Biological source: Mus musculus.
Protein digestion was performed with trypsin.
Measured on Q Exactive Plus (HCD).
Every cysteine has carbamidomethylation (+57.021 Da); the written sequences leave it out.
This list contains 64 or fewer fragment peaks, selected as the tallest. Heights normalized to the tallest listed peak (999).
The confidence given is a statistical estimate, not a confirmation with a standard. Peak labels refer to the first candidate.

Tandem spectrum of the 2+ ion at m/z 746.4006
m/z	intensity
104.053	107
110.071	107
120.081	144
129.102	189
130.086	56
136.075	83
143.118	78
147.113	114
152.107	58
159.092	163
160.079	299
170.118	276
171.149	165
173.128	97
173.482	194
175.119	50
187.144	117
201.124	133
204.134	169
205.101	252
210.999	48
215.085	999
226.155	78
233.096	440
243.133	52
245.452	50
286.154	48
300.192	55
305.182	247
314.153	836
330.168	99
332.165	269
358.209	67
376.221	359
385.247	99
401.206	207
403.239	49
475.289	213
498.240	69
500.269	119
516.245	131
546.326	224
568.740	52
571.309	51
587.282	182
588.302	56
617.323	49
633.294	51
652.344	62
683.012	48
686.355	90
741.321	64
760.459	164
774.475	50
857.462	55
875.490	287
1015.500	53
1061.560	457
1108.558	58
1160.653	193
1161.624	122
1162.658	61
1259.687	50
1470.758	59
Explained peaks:
215.085: b2-H2O
314.153: b3-H2O
1061.560: y9
233.096: b2
376.221: y4
875.490: y8
332.165: b3
205.101: a2
305.182: y3
546.326: y6
475.289: y5
401.206: int. DK(hib)A
129.102: y1-H2O
587.282: int. WDK(hib)A
204.134: y2
760.459: y7
159.092: Imm-W
201.124: int. TV
516.245: int. WDK(hib)
500.269: int. DK(hib)AV
147.113: y1
104.053: Imm-M
385.247: int. K(hib)AV
330.168: int. DK(hib)
173.128: int. TV-CO
358.209: y4-H2O
130.086: y1-NH3
857.462: y8-H2O
300.192: int. TVV
1259.687: y11
617.323: b5
286.154: int. VW
Match: MTVVWDK(hib)AVATGK (90%)
PTMs: hydroxyisobutyrylation on K7
Molecular formula: C67H110N16O20S
Monoisotopic mass: 1490.7803 Da
Bonds covered: 11 of 12
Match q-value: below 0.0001
Protein match: Dihydropyrimidinase-related protein 1 (Crmp1, P97427)
Location: 362-374
Stretches of unproven order: M1-T2